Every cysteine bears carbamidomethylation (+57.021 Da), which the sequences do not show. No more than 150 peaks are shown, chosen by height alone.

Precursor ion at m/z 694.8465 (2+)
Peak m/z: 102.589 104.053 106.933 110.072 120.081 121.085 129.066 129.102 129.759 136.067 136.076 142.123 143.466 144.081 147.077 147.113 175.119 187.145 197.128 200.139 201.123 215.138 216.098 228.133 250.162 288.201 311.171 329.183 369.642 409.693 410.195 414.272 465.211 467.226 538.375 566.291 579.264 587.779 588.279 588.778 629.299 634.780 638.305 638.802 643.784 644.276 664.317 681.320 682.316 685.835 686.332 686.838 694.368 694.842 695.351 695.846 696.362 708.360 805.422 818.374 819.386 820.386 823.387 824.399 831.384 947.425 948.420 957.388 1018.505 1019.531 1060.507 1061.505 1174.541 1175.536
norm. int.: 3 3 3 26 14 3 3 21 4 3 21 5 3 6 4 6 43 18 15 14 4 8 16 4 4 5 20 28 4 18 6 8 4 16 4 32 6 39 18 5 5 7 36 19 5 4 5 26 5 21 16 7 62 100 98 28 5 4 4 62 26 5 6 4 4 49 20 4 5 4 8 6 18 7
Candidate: LTNLEHDVYER (prob. 0.99)
Molecular formula: C60H93N17O21
Calculated monoisotopic mass: 1387.6732 Da
Precursor error: +3.8 ppm
Matched intensity: 65%
Backbone bonds with an ion: 9 of 10
Source protein: Histone deacetylase complex subunit SAP130 (SAP130, Q9H0E3)
Protein positions: 958-968
Species: Homo sapiens
Residues whose order the peaks leave open: Y9-E10
Peak assignments:
| m/z | ion |
|---|---|
| 110.072 | imm(H) |
| 136.076 | imm(Y) |
| 175.119 | y1+ |
| 187.145 | a2+ |
| 197.128 | b2-H2O+ |
| 200.139 | internal NL-CO |
| 215.138 | b2+ |
| 216.098 | internal TN |
| 228.133 | internal NL |
| 311.171 | b3-H2O+ |
| 329.183 | b3+ |
| 409.693 | y6++ |
| 410.195 | y6++ isotope |
| 465.211 | y7-H2O++ |
| 467.226 | y3+ |
| 566.291 | y4+ |
| 579.264 | y9-NH3++ |
| 587.779 | y9++ |
| 588.279 | y9++ isotope |
| 588.778 | y9++ 2nd isotope |
| 629.299 | y10-H2O++ |
| 638.305 | y10++ |
| 638.802 | y10++ isotope |
| 681.320 | y5+ |
| 685.835 | precursor-H2O++ |
| 686.332 | precursor-H2O++ isotope |
| 686.838 | precursor-H2O++ 2nd isotope |
| 694.842 | precursor++ |
| 708.360 | b6+ |
| 818.374 | y6+ |
| 823.387 | b7+ |
| 947.425 | y7+ |
| 1060.507 | y8+ |
| 1061.505 | y8+ isotope |
| 1174.541 | y9+ |
| 1175.536 | y9+ isotope |

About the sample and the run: Sample from Homo sapiens. The sample: material: peripheral blood mononuclear cell nuclear extract; treatment: none (nuclear proteome); extract: nuclear extract, FASP digest; method: label-free, SAX fractionation; fraction: SAX pH 6. Acquired with HCD fragmentation.